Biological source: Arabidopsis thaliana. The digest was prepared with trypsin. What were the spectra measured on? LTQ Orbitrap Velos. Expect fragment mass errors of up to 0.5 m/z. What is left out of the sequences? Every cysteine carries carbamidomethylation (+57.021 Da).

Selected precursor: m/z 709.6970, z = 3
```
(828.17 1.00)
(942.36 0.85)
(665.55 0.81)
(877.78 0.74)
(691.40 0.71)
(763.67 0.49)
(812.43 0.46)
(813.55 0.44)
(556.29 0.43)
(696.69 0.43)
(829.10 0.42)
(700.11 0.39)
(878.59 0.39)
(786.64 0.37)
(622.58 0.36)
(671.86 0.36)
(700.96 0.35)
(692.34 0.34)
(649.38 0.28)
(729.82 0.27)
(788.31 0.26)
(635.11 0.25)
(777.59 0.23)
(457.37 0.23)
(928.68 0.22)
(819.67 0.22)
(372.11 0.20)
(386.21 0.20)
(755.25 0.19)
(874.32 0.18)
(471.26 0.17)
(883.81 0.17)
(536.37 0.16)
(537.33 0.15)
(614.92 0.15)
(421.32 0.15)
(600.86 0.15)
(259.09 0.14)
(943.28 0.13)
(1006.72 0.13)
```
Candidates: unassigned
Precursor neutral mass: 2126.069 Da